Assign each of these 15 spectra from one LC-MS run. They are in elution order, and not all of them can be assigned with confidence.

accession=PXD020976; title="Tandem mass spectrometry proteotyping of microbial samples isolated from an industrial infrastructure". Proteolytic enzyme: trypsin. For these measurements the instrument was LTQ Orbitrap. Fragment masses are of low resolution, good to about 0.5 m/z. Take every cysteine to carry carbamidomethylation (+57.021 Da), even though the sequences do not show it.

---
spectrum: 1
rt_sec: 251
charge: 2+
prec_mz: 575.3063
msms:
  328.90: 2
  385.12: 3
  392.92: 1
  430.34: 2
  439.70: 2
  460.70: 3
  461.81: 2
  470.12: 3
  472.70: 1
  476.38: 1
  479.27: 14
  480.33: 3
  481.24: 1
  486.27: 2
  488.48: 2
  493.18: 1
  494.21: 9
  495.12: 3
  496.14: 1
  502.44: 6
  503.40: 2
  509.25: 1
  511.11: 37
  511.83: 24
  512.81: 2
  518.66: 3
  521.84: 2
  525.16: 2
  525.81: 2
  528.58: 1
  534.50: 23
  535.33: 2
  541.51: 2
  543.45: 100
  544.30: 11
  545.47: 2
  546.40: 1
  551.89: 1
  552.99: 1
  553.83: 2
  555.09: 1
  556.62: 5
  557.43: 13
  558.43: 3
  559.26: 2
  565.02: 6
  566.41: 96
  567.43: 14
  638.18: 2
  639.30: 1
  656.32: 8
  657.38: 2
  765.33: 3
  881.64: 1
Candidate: LRDRDM[Oxidation]VTK, 45%; alternatively other, 55%
Neutral mass: 1148.598 Da
Ions assigned: 385.12 -> b3 | 494.21 -> y4 | 495.12 -> y4 13C | 518.66 -> y8++ | 566.41 -> p-H2O++ | 656.32 -> b5 | 657.38 -> b5 13C | 765.33 -> y6

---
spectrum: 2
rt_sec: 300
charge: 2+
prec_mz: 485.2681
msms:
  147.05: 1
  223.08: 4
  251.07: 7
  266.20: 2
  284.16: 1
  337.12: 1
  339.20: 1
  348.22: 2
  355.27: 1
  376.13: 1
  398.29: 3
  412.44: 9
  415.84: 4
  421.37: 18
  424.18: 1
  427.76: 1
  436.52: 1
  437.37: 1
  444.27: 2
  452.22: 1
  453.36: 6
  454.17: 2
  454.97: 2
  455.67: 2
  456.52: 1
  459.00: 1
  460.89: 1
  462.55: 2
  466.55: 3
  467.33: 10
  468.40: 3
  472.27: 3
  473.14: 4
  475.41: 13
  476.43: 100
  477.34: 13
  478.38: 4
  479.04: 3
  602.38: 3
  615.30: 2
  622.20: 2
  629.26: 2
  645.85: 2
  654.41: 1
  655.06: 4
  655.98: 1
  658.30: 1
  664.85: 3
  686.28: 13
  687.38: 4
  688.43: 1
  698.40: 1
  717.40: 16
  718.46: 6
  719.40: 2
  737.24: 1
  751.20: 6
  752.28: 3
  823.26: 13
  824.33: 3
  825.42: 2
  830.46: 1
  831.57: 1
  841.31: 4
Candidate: RVVEMAHK, 25%; alternatively other, 75%
Neutral mass: 968.522 Da
Ions assigned: 412.44 -> b7++ | 467.33 -> b4-NH3 | 468.40 -> b4-NH3 13C | 476.43 -> p-H2O++ | 686.28 -> b6 | 687.38 -> b6 13C | 823.26 -> b7 | 824.33 -> b7 13C

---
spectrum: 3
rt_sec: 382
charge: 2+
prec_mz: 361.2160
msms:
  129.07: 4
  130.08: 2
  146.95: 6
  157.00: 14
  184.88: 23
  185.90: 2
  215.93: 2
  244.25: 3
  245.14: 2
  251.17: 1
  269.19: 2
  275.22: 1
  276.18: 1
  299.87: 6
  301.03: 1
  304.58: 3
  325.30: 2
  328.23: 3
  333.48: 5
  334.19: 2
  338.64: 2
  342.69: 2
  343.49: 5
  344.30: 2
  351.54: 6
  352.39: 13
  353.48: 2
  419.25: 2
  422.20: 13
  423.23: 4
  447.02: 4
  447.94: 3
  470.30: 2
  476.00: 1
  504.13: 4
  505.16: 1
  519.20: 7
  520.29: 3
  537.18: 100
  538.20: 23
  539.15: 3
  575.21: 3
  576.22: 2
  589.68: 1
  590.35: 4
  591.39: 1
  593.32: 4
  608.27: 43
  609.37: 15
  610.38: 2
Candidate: unassigned
Neutral mass: 720.417 Da

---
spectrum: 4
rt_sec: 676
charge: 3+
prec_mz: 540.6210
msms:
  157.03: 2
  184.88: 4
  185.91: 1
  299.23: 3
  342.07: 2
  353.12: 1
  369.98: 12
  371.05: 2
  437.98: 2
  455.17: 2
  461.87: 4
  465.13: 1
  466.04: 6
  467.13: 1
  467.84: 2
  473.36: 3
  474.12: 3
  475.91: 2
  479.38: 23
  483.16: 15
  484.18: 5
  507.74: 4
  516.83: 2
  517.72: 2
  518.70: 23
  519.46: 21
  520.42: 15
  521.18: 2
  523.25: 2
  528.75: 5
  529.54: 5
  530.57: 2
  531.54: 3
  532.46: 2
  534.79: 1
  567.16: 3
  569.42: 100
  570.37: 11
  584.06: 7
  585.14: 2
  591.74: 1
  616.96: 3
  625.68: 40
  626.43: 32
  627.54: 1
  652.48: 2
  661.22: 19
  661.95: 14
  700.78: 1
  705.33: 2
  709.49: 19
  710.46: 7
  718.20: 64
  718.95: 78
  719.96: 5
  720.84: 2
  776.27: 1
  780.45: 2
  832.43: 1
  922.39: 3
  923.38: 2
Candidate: ALNALTNPGTNSYKR, 99%
Calculated monoisotopic mass: 1618.8427 Da | Explained intensity: 57% | Cleavages seen: 6 of 14 | Neutral mass: 1618.841 Da | Order taken from the database: A1-L2, P8-R15
Ions assigned: 184.88 -> b2 | 369.98 -> b4 | 371.05 -> b4 13C | 461.87 -> y8++ | 479.38 -> y13+++ | 483.16 -> b5 | 484.18 -> b5 13C | 518.70 -> y9++ | 567.16 -> b6-NH3 | 569.42 -> y10++ | 584.06 -> b6 | 585.14 -> b6 13C | 625.68 -> y11++ | 661.22 -> y12++ | 709.49 -> y13-H2O++ or y13-NH3++ | 718.20 -> y13++ | 922.39 -> y8 | 923.38 -> y8 13C

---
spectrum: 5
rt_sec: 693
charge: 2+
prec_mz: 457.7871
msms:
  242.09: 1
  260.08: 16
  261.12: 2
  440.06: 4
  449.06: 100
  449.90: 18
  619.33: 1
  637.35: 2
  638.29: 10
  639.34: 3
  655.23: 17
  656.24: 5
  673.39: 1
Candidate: QLGLKDLK, 55%; alternatively other, 45%
Neutral mass: 913.560 Da
Ions assigned: 260.08 -> y2 | 449.06 -> p-H2O++ | 637.35 -> b6-H2O | 638.29 -> b6-NH3 | 639.34 -> b6-NH3 13C | 655.23 -> b6 | 673.39 -> y6

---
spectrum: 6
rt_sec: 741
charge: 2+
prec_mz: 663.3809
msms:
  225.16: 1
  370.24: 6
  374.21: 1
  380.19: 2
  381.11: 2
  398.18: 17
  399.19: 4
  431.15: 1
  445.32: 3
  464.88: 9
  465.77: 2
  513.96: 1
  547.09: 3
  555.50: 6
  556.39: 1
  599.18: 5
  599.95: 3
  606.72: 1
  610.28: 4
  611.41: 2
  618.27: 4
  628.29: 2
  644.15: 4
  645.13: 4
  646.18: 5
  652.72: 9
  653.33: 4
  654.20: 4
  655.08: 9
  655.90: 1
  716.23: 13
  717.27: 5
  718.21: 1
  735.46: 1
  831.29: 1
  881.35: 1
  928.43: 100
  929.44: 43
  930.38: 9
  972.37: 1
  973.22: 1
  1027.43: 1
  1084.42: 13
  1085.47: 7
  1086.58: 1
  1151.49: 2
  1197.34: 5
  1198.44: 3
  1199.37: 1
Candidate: KIGVPDASIAQAR, 99%
Calculated monoisotopic mass: 1324.7463 Da | Explained intensity: 79% | Cleavages seen: 6 of 12 | Neutral mass: 1324.747 Da | Order taken from the database: G3-V4, P5-D6, S8-I9, A10-R13
Ions assigned: 370.24 -> a4 | 380.19 -> b4-H2O | 398.18 -> b4 | 399.19 -> b4 13C | 445.32 -> y4 | 464.88 -> y9++ | 599.18 -> y12++ | 610.28 -> b6 | 645.13 -> y6 | 653.33 -> a7 | 654.20 -> p-H2O++ | 655.08 -> p-NH3++ | 716.23 -> y7 | 717.27 -> y7 13C | 928.43 -> y9 | 929.44 -> y9 13C | 1084.42 -> y11 | 1085.47 -> y11 13C | 1197.34 -> y12 | 1198.44 -> y12 13C

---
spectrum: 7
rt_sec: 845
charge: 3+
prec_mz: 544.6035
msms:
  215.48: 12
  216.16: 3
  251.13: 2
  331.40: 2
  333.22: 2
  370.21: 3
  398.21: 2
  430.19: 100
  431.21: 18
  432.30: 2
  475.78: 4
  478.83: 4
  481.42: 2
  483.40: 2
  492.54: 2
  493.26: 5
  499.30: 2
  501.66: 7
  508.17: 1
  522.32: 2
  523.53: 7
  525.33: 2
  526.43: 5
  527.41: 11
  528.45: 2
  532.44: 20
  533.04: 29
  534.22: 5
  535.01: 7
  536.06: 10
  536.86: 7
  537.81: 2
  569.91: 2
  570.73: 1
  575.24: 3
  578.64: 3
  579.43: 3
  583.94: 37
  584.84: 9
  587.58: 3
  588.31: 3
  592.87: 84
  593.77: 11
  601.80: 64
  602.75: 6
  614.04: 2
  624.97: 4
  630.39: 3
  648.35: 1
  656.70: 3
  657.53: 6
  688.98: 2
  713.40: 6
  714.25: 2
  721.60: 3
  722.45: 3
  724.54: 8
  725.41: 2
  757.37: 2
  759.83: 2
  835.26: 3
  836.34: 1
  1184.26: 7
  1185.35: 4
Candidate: GMLGHFNSGTSIPASR, 90%
Calculated monoisotopic mass: 1630.7886 Da | Explained intensity: 53% | Cleavages seen: 5 of 15 | Neutral mass: 1630.789 Da | Order taken from the database: G1-M2, L3-N7, S8-T10, S11-I12, A14-R16
Ions assigned: 215.48 -> y4++ | 333.22 -> y3 | 430.19 -> y4 | 431.21 -> y4 13C | 501.66 -> b10++ | 525.33 -> y5-H2O | 536.06 -> b11-H2O++ | 592.87 -> b12-H2O++ | 601.80 -> b12++ | 630.39 -> y6 | 722.45 -> y14++ | 757.37 -> b7

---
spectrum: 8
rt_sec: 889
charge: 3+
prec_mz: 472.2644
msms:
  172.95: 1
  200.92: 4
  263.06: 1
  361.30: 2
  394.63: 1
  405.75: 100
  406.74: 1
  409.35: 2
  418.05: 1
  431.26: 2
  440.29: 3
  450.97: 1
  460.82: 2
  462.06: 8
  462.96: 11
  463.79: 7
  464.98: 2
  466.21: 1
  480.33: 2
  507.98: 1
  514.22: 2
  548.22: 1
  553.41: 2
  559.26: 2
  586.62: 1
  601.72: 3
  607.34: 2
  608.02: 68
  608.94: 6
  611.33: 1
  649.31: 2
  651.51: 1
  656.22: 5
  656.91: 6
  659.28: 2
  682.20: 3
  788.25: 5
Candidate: LSPPPIALADHQR, 90%
Calculated monoisotopic mass: 1413.7728 Da | Explained intensity: 68% | Cleavages seen: 4 of 12 | Neutral mass: 1413.771 Da | Order taken from the database: L1-S2, I6-D10, H11-R13
Ions assigned: 405.75 -> y7++ or y11+++ | 440.29 -> y3 | 462.06 -> y8++ | 559.26 -> y10++ | 608.02 -> y11++

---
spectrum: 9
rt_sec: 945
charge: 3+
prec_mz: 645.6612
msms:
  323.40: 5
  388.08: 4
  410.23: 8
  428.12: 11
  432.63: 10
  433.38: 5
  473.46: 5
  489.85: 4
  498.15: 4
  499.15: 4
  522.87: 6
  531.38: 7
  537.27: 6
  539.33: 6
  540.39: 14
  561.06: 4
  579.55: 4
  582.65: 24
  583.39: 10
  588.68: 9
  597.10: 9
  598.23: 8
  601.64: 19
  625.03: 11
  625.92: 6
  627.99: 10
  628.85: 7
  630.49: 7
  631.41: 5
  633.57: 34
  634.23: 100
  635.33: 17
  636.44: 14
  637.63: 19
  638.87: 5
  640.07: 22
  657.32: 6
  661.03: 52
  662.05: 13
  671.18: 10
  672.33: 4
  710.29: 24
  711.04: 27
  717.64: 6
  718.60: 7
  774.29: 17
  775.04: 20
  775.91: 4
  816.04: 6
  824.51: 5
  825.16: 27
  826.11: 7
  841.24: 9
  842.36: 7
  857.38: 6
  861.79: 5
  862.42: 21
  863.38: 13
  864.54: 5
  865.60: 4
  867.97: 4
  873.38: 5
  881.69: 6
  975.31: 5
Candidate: DGNTQVYLVNADGSGLRR, 99%
Calculated monoisotopic mass: 1933.9606 Da | Explained intensity: 19% | Cleavages seen: 6 of 17 | Neutral mass: 1933.962 Da | Order taken from the database: D1-N3, Y7-L8, N10-R18
Ions assigned: 388.08 -> b4 | 473.46 -> y9++ | 498.15 -> b5-H2O | 499.15 -> b5-NH3 | 522.87 -> y10++ | 661.03 -> y12++ | 710.29 -> y13++ | 774.29 -> y14++ | 825.16 -> y15++

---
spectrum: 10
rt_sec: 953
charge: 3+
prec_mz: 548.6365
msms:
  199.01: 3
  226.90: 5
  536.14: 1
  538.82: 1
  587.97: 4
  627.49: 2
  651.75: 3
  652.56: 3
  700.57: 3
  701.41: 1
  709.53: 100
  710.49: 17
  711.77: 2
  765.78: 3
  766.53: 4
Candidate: LIDQSAAEIVETAKR, 90%
Calculated monoisotopic mass: 1642.8890 Da | Explained intensity: 76% | Cleavages seen: 4 of 14 | Neutral mass: 1642.888 Da | Order taken from the database: S5-R15
Ions assigned: 199.01 -> a2 | 587.97 -> y11++ | 651.75 -> y12++ | 700.57 -> y13-H2O++ | 709.53 -> y13++ | 765.78 -> y14++

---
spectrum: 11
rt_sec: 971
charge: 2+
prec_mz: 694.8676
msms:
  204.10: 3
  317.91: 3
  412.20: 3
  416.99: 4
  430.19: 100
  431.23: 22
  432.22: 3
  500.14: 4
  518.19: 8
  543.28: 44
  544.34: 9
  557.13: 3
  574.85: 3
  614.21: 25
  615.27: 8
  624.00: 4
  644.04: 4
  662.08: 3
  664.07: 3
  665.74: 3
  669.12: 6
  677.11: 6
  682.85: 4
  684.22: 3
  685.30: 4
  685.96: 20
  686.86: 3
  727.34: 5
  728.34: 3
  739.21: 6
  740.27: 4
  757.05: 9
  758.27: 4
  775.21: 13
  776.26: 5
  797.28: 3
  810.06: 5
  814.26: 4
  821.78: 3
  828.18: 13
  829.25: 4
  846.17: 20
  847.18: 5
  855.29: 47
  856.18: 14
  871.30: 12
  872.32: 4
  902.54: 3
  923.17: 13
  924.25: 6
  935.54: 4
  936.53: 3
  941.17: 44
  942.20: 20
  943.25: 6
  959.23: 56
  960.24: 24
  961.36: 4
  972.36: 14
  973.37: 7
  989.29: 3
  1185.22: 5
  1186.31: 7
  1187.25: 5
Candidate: TTDVTGSIALPEGK, 99%
Calculated monoisotopic mass: 1387.7195 Da | Explained intensity: 74% | Cleavages seen: 9 of 13 | Neutral mass: 1387.721 Da | Order taken from the database: T1-D3, P11-E12, G13-K14
Ions assigned: 204.10 -> y2 | 317.91 -> b3 | 412.20 -> y4-H2O | 416.99 -> b4 | 430.19 -> y4 | 431.23 -> y4 13C | 500.14 -> b5-H2O | 518.19 -> b5 | 543.28 -> y5 | 544.34 -> y5 13C | 557.13 -> b6-H2O | 614.21 -> y6 | 615.27 -> y6 13C | 662.08 -> b7 | 685.96 -> p-H2O++ | 727.34 -> y7 | 728.34 -> y7 13C | 757.05 -> b8-H2O | 775.21 -> b8 | 776.26 -> b8 13C | 797.28 -> y8-NH3 | 814.26 -> y8 | 828.18 -> b9-H2O | 829.25 -> b9-H2O 13C | 846.17 -> b9 | 847.18 -> b9 13C | 871.30 -> y9 | 872.32 -> y9 13C | 941.17 -> b10-H2O | 942.20 -> b10-H2O 13C | 959.23 -> b10 | 960.24 -> b10 13C | 972.36 -> y10 | 973.37 -> y10 13C

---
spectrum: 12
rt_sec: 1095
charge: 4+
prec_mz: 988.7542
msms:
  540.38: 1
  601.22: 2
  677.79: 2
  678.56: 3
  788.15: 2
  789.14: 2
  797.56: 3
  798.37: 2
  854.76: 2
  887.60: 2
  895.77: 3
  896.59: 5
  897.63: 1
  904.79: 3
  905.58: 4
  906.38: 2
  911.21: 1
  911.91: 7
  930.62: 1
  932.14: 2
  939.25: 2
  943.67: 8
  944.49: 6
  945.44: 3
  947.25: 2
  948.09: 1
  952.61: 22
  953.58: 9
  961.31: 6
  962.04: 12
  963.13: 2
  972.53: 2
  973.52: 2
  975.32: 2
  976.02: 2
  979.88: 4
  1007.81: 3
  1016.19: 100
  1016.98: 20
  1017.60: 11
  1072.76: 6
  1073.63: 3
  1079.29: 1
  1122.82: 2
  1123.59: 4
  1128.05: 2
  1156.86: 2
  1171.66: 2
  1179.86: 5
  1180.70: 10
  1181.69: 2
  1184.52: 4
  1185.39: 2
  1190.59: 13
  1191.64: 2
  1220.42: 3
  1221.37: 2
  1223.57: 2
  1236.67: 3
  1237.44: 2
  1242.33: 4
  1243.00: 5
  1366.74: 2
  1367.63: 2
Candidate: INGVTSPLHAETPYINTIPVENQDRIPGNQEIEHR, 90%
Calculated monoisotopic mass: 3950.9875 Da | Explained intensity: 42% | Cleavages seen: 5 of 34 | Neutral mass: 3950.988 Da | Order taken from the database: I1-V4, T5-T12, P13-I15, N16-T17, P19-R35
Ions assigned: 797.56 -> b15++ | 952.61 -> b18-H2O++ or b26-H2O+++ | 973.52 -> b10-NH3 | 1016.19 -> y17++ | 1072.76 -> y18++ | 1190.59 -> y31+++ | 1366.74 -> y23++

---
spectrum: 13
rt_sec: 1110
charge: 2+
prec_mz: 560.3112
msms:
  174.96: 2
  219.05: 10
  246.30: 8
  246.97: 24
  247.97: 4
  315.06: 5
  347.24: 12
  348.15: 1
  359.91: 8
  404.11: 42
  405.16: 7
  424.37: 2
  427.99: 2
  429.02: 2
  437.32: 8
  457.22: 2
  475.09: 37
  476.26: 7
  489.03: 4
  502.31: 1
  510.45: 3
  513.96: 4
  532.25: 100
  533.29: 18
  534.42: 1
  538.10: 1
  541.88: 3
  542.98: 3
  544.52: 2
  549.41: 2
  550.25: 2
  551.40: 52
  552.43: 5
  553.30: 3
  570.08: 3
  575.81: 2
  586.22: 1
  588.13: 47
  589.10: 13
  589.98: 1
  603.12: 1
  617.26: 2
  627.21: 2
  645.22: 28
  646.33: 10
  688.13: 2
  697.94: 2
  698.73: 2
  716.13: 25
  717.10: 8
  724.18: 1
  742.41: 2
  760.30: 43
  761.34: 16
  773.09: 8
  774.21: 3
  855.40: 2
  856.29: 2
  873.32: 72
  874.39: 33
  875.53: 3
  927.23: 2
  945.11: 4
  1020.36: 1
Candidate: VFIDIGAGTAR, 99%
Calculated monoisotopic mass: 1118.6084 Da | Explained intensity: 81% | Cleavages seen: 6 of 10 | Neutral mass: 1118.608 Da | Order taken from the database: V1-F2, D4-I5, G6-A7, T9-A10
Ions assigned: 174.96 -> y1 | 219.05 -> a2 | 246.97 -> b2 | 347.24 -> y3 | 359.91 -> b3 | 404.11 -> y4 | 405.16 -> y4 13C | 437.32 -> y9++ | 475.09 -> y5 or b4 | 532.25 -> y6 | 533.29 -> y6 13C | 551.40 -> p-H2O++ | 570.08 -> b5-H2O | 588.13 -> b5 | 589.10 -> b5 13C | 645.22 -> y7 or b6 | 716.13 -> b7 | 717.10 -> b7 13C | 760.30 -> y8 | 761.34 -> y8 13C | 773.09 -> b8 | 774.21 -> b8 13C | 873.32 -> y9 | 927.23 -> b10-H2O

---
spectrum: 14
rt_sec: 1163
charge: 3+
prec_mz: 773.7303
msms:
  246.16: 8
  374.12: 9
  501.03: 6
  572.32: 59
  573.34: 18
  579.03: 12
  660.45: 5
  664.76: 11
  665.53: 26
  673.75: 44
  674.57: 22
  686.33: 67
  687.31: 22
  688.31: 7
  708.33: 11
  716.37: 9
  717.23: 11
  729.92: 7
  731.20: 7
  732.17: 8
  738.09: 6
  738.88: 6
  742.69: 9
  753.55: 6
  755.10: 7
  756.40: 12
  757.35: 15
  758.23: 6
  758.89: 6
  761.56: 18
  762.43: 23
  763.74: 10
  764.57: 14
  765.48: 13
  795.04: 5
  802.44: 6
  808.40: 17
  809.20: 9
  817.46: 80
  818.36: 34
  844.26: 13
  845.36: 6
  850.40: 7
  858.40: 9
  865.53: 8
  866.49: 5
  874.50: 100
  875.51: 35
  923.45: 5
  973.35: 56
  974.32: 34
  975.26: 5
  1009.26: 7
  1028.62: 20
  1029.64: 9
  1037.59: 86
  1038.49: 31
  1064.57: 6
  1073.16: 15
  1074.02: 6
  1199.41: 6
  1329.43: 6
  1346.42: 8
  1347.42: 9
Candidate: RAYVLLGAEPEFDTANPTQAR, 99%
Calculated monoisotopic mass: 2318.1655 Da | Explained intensity: 64% | Cleavages seen: 10 of 20 | Neutral mass: 2318.169 Da | Order taken from the database: R1-L6, G7-A8, E9-E11, P17-T18, A20-R21
Ions assigned: 246.16 -> y2 | 374.12 -> y3 | 572.32 -> y5 | 573.34 -> y5 13C | 664.76 -> b12-H2O++ or y12-H2O++ | 673.75 -> y12++ or b12++ | 686.33 -> y6 | 687.31 -> y6 13C | 716.37 -> b6 | 731.20 -> b13++ | 756.40 -> b7-NH3 | 757.35 -> y7 | 758.23 -> y7 13C | 802.44 -> y15++ | 808.40 -> b15-H2O++ | 817.46 -> b15++ | 844.26 -> b8 | 845.36 -> b8 13C | 858.40 -> y8 | 865.53 -> b16-H2O++ | 874.50 -> b16++ | 973.35 -> y9 | 974.32 -> y9 13C | 1028.62 -> b19-H2O++ | 1037.59 -> b19++ | 1073.16 -> b20++ or y20-H2O++ | 1199.41 -> b11

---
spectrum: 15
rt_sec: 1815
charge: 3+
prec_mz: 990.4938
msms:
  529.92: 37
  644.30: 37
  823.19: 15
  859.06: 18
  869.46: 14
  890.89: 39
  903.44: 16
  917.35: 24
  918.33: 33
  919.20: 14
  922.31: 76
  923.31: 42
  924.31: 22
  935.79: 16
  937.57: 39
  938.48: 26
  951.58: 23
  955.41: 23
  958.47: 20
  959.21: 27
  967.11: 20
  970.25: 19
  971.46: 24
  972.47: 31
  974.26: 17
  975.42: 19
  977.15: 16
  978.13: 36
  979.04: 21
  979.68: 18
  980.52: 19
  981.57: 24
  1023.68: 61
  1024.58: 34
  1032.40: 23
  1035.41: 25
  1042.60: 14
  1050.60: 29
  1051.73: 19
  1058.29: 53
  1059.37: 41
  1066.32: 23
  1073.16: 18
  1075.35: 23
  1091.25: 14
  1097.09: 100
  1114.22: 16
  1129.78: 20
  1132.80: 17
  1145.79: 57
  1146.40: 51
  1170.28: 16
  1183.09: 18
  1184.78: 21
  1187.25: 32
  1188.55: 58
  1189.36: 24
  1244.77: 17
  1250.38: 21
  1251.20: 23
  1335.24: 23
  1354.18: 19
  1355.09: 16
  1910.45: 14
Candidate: not identified
Neutral mass: 2968.460 Da